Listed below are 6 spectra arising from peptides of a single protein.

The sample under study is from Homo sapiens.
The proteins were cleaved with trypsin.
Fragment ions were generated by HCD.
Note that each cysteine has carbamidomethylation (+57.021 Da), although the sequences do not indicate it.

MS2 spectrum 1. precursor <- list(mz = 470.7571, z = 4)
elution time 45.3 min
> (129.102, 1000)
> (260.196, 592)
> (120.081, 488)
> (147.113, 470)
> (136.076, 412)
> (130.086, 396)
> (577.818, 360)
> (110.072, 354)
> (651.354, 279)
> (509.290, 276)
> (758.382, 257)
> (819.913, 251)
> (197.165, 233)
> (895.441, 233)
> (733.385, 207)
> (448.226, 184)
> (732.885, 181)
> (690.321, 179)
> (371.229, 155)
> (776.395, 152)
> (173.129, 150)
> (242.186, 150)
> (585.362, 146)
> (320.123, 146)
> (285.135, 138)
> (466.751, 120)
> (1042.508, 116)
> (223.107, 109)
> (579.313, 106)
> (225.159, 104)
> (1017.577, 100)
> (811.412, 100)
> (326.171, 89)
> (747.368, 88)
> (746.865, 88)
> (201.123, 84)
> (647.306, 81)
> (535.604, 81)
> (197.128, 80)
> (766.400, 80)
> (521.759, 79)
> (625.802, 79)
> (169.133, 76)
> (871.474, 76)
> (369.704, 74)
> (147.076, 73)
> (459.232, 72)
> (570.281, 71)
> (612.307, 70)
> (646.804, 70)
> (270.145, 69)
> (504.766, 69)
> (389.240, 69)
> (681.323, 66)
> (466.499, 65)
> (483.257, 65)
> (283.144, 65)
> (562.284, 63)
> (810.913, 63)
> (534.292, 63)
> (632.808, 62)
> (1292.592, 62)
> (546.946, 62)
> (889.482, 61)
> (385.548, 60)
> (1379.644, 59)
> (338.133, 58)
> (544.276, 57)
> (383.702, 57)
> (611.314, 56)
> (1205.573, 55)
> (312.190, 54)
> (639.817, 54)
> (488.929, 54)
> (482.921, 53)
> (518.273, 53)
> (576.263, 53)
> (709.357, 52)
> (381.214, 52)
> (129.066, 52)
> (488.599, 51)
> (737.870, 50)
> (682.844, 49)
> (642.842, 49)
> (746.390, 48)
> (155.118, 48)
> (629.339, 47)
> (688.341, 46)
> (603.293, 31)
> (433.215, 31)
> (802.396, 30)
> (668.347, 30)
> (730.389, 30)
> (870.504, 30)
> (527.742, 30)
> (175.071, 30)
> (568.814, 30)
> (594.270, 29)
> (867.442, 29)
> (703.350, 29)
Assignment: KLSSYFHFREPVELK, 0.99
Marked peaks: 110.07: imm H; 120.08: imm F; 129.10: y1-H2O; 130.09: y1-NH3; 136.08: imm Y; 147.08: SS-CO internal; 147.11: y1; 169.13: PV-CO internal; 173.13: LS-CO internal; 175.07: SS internal; 197.13: PV internal; 201.12: LS internal; 225.16: b2-NH3; 242.19: b2; 260.20: y2; 285.14: FH internal; 312.19: b3-NH3; 320.12: SSY-H2O internal; 326.17: EPV internal; 338.13: SSY internal; 371.23: y3-H2O; 385.55: y9 3+; 389.24: y3; 466.50: precursor-NH3 4+; 466.75: precursor-NH3 4+ 13C; 488.93: y11 3+; 509.29: y8 2+; 546.95: y13 3+; 562.28: b5-NH3; 568.81: y9-H2O 2+; 570.28: HFRE internal; 577.82: y9 2+; 579.31: b5; 585.36: y5; 639.82: b10-NH3 2+; 642.84: y10-NH3 2+; 651.35: y10 2+; 688.34: b11-NH3 2+; 709.36: b6-NH3; 732.89: y11 2+; 733.39: y11 2+ 13C; 737.87: b12-NH3 2+; 746.39: b12 2+; 776.40: y12 2+; 802.40: b13-NH3 2+; 810.91: b13 2+; 811.41: b13 2+ 13C; 819.91: y13 2+; 870.50: y7; 1017.58: y8

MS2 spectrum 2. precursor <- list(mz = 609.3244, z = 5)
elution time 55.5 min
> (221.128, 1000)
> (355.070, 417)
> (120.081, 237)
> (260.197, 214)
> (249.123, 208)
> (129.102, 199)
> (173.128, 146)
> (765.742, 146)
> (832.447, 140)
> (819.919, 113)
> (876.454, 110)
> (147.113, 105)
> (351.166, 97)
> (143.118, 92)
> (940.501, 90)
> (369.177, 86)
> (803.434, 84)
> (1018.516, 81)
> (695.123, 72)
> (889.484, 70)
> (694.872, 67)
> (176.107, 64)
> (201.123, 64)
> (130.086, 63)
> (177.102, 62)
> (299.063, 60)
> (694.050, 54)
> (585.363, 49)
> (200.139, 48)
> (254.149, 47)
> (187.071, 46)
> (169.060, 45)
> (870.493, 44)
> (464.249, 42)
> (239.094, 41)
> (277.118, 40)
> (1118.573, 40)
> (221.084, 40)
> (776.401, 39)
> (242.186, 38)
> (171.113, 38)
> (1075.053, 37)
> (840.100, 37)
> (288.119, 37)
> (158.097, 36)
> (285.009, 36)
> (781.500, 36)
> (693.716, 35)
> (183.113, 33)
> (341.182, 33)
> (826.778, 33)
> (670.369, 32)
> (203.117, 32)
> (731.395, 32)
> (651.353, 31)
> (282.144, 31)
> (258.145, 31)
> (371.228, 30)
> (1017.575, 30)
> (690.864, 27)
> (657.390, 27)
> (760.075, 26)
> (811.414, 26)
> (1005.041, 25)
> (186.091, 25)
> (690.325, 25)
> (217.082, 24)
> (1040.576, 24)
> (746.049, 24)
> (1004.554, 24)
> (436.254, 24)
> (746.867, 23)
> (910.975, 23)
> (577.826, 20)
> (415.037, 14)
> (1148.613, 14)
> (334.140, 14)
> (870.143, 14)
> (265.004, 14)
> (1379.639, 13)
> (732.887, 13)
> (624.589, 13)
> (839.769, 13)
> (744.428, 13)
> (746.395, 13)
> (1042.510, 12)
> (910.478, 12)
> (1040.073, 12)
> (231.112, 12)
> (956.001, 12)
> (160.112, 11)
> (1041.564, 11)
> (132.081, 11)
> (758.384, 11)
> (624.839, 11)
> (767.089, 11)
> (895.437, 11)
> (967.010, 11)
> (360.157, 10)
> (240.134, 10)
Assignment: TFEGLSLSEAKKLSSYFHFREPVELK, 0.99
Marked peaks: 120.08: imm F; 129.10: y1-H2O; 130.09: y1-NH3; 143.12: GL-CO internal; 147.11: y1; 169.06: EG-H2O internal; 171.11: GL internal; 173.13: LS-CO internal; 183.11: LS-H2O internal; 187.07: EG internal; 200.14: AK internal; 201.12: LS internal; 217.08: SE internal; 221.13: a2; 231.11: b2-H2O; 240.13: GLS-H2O internal; 242.19: y2-H2O; 249.12: b2; 258.15: GLS internal; 260.20: y2; 277.12: FE internal; 288.12: SEA internal; 334.14: FEG internal; 360.16: b3-H2O; 371.23: y3-H2O; 577.83: y9 2+; 585.36: y5; 651.35: y10 2+; 693.72: y17 3+; 694.05: y17 3+ 13C; 732.89: y11 2+; 765.74: y19 3+; 776.40: y12 2+; 803.43: y20 3+; 819.92: y13 2+; 832.45: y21 3+; 870.14: y22 3+; 876.45: y14 2+; 940.50: y15 2+; 1004.55: y16 2+; 1017.58: y8; 1040.07: y17 2+; 1040.58: y17 2+ 13C

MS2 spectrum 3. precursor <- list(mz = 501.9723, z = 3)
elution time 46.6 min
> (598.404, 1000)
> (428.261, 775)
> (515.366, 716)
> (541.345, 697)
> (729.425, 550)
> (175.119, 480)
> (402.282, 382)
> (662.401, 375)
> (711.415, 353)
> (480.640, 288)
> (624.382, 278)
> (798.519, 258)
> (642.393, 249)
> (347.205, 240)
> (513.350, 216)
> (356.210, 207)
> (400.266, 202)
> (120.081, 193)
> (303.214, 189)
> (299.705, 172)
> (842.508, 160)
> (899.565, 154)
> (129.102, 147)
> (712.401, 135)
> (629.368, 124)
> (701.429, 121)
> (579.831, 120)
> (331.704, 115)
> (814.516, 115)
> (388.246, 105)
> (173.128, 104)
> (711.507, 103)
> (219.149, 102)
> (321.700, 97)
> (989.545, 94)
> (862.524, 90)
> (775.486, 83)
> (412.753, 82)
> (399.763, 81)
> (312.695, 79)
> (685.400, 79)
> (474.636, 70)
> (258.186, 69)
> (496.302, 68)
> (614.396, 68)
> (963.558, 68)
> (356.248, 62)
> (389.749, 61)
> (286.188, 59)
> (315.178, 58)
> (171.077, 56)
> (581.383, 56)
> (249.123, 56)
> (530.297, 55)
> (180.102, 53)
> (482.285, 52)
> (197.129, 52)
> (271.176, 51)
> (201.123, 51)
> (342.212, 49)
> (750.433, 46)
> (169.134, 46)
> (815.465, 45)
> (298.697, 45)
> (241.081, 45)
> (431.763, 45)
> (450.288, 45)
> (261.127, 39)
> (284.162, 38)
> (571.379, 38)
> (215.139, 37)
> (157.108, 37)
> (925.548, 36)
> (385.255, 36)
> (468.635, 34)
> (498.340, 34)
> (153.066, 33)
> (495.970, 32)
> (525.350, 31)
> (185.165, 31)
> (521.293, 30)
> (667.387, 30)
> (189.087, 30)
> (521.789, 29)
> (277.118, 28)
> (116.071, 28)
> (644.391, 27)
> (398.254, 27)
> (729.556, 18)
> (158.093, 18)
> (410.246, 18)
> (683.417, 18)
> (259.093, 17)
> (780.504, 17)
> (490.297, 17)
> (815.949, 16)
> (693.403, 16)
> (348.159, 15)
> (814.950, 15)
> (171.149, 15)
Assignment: RASLLTSLM(+15.99)LVKR, 0.99
Marked peaks: 157.11: y1-H2O; 158.09: b3 2+; 171.08: TS-H2O internal; 173.13: SL-CO internal; 175.12: y1; 189.09: TS internal; 197.13: LT-H2O internal; 201.12: SL internal; 215.14: LT internal; 258.19: y4 2+; 261.13: LM(+15.99) internal; 271.18: b5 2+; 286.19: y2-NH3; 299.71: y5-CH4SO 2+; 303.21: y2; 312.70: b6-H2O 2+; 315.18: b3; 321.70: b6 2+; 331.70: y5 2+; 348.16: SLM(+15.99) internal; 356.21: b7-H2O 2+; 356.25: y6-CH4SO 2+; 385.26: y3-NH3; 388.25: y6 2+; 399.76: y7-CH4SO 2+; 400.27: a4; 402.28: y3; 412.75: b8-H2O 2+; 428.26: b4; 431.76: y7 2+; 450.29: y8-CH4SO 2+; 480.64: precursor-CH4SO 3+; 482.29: y8 2+; 495.97: precursor-H2O 3+; 496.30: precursor-NH3 3+; 498.34: y4-NH3; 513.35: a5; 515.37: y4; 541.35: b5; 598.40: y5-CH4SO; 614.40: a6; 624.38: b6-H2O; 642.39: b6; 662.40: y5; 701.43: a7; 711.42: b7-H2O; 712.40: b7-NH3; 729.43: b7; 775.49: y6; 798.52: y7-CH4SO; 814.52: a8; 842.51: b8; 862.52: y7; 899.57: y8-CH4SO; 925.55: b9-CH4SO; 963.56: y8; 989.55: b9

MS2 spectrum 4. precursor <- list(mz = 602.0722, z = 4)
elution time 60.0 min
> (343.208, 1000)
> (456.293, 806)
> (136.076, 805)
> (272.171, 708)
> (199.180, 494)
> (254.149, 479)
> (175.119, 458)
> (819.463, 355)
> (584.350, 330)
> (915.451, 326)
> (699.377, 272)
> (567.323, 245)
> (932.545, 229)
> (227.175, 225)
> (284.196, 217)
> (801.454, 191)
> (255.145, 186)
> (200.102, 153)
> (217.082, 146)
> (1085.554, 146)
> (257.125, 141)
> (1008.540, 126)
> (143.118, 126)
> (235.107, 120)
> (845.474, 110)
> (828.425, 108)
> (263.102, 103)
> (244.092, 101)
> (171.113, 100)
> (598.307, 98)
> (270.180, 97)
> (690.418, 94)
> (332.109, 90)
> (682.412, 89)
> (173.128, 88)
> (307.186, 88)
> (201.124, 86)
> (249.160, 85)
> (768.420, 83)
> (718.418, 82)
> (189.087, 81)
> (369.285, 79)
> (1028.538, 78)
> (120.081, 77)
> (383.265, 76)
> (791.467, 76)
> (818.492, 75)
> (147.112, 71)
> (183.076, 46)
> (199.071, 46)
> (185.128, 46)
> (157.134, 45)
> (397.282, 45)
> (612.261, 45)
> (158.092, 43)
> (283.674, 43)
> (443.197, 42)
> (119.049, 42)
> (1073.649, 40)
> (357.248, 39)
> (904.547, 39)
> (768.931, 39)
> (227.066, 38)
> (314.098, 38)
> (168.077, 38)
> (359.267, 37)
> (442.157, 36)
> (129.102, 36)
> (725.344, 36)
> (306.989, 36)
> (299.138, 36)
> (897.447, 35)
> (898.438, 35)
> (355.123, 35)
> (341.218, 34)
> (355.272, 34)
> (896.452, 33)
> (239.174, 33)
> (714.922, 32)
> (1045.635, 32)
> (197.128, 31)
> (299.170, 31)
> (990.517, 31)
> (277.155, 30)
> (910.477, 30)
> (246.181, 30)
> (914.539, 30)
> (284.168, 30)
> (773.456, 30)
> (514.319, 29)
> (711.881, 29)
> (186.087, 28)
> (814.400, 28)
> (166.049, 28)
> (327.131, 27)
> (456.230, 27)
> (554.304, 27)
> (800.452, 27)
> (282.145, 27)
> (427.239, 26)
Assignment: ILGLVADYYIAQGLSEDQLAPR, 0.99
Marked peaks: 136.08: imm Y; 143.12: LG-CO internal; 157.13: IA-CO internal; 158.09: y1-NH3; 171.11: LG internal; 173.13: LS-CO internal; 175.12: y1; 185.13: IA internal; 186.09: QG internal; 189.09: SE-CO internal; 199.07: SE-H2O internal; 199.18: a2; 200.10: AQ internal; 201.12: LS internal; 217.08: SE internal; 227.18: b2; 244.09: DQ internal; 249.16: YI-CO internal; 255.15: y2-NH3; 257.13: AQG internal; 270.18: GLV internal; 272.17: y2; 277.16: YI internal; 284.17: y5-NH3 2+; 284.20: b3; 299.14: YY-CO internal; 299.17: QGL internal; 314.10: SED-H2O internal; 327.13: YY internal; 332.11: SED internal; 341.22: GLVA internal; 343.21: y3; 369.29: a4; 383.27: LGLV internal; 397.28: b4; 442.16: DYY internal; 456.29: y4; 567.32: y5-NH3; 584.35: y5; 598.31: y11-H2O 2+; 682.41: b7; 699.38: y6; 828.43: y7; 845.47: b8; 897.45: y8-H2O; 915.45: y8; 1008.54: b9; 1028.54: y9; 1085.55: y10

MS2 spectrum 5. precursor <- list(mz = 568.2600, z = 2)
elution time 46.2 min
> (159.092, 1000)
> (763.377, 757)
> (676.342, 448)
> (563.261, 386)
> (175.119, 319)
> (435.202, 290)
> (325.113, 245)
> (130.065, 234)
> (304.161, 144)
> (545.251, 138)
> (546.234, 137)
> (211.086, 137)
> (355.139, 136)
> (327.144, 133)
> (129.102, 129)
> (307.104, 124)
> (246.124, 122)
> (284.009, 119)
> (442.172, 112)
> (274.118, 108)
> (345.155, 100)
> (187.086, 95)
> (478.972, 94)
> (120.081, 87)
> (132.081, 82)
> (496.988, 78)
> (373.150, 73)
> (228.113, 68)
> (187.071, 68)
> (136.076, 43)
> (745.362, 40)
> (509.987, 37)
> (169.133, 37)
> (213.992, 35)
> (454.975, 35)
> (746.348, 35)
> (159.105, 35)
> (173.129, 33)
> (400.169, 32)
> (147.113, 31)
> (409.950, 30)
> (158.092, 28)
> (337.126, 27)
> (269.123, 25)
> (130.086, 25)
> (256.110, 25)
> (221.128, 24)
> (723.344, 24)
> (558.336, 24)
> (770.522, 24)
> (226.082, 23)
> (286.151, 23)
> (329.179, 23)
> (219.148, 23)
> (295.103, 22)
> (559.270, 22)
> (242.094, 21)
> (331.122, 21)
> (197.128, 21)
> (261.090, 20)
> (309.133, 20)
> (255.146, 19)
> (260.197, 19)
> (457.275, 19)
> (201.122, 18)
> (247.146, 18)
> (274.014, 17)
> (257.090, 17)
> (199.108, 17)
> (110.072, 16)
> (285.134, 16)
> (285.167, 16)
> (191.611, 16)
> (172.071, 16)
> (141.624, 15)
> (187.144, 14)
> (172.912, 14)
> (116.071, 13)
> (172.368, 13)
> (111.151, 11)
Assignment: (+42.01)-GSWSIQMER, 0.90
Marked peaks: 158.09: y1-NH3; 159.09: imm W; 173.13: SI-CO internal; 175.12: y1; 187.07: b2; 201.12: SI internal; 246.12: SW-CO internal; 256.11: SW-H2O internal; 261.09: ME internal; 274.12: SW internal; 286.15: y2-H2O; 304.16: y2; 329.18: SIQ internal; 345.16: a3; 355.14: b3-H2O; 373.15: b3; 435.20: y3; 442.17: b4-H2O; 545.25: y4-H2O; 546.23: y4-NH3; 563.26: y4; 676.34: y5; 745.36: y6-H2O; 746.35: y6-NH3; 763.38: y6

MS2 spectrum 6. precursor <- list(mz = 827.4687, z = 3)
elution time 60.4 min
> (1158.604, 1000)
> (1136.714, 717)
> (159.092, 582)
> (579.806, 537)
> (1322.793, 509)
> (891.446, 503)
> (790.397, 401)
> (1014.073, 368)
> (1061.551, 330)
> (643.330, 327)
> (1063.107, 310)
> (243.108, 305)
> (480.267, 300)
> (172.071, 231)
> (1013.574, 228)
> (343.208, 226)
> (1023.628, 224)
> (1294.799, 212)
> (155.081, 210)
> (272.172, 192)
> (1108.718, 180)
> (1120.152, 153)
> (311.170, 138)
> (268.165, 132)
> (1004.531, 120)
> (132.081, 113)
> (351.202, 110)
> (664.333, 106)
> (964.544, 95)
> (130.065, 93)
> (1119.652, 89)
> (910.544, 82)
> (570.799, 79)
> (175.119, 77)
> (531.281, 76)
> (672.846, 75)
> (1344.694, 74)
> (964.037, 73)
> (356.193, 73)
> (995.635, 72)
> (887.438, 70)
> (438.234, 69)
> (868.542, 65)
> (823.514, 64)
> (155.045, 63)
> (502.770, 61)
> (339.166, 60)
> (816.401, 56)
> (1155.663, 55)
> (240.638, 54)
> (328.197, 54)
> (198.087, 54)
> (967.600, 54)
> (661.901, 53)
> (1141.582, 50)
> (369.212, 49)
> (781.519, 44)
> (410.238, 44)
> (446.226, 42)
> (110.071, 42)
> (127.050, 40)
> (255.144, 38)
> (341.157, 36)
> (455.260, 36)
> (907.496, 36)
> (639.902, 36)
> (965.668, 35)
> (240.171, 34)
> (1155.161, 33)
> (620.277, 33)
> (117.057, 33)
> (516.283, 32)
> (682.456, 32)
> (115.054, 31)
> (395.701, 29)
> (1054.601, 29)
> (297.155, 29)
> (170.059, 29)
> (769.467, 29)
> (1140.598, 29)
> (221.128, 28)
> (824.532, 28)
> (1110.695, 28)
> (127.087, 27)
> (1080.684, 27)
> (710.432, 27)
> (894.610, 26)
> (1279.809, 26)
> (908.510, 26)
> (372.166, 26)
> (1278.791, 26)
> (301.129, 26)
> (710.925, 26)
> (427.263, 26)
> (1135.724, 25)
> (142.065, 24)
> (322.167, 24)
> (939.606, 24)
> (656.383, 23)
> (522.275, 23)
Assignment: GNALVVLRSLLWPGLTFYHAPR, 0.99
Marked peaks: 110.07: imm H; 127.09: PG-CO internal; 155.05: b2-NH3; 155.08: PG internal; 159.09: imm W; 172.07: b2; 175.12: y1; 240.64: y4 2+; 243.11: b3; 255.14: y2-NH3; 268.17: PGL internal; 272.17: y2; 301.13: YH internal; 322.17: y5 2+; 328.20: a4; 339.17: b4-NH3; 343.21: y3; 356.19: b4; 369.21: PGLT internal; 372.17: YHA internal; 395.70: y6 2+; 427.26: a5; 438.23: b5-NH3; 446.23: y7 2+; 455.26: b5; 480.27: y4; 502.77: y8 2+; 516.28: PGLTF internal; 522.28: y9-H2O 2+; 531.28: y9 2+; 570.80: y10-H2O 2+; 579.81: y10 2+; 643.33: y5; 661.90: b12 2+; 664.33: y11-NH3 2+; 672.85: y11 2+; 710.43: b13 2+; 790.40: y6; 823.51: b8; 891.45: y7; 907.50: y15 2+; 910.54: b9; 964.04: y16 2+; 964.54: y16 2+ 13C; 995.64: a10; 1004.53: y8; 1013.57: y17 2+; 1014.07: y17 2+ 13C; 1023.63: b10; 1054.60: y18-NH3 2+; 1061.55: y9; 1063.11: y18 2+; 1108.72: a11; 1119.65: y19 2+; 1120.15: y19 2+ 13C; 1136.71: b11; 1140.60: y10-H2O; 1141.58: y10-NH3; 1155.16: y20 2+; 1155.66: y20 2+ 13C; 1158.60: y10; 1294.80: a12; 1322.79: b12; 1344.69: y11

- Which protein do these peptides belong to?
  Radial spoke head protein 9 homolog (RSPH9, Q9H1X1).

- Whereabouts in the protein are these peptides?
  RASLLTSLMLVKR (25-37), ILGLVADYYIAQGLSEDQLAPR (50-71), TFEGLSLSEAKKLSSYFHFREPVELK (172-197), KLSSYFHFREPVELK (183-197), GSWSIQMER (224-232), GNALVVLRSLLWPGLTFYHAPR (233-254).

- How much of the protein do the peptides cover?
  33% of the sequence (92 out of 276 residues).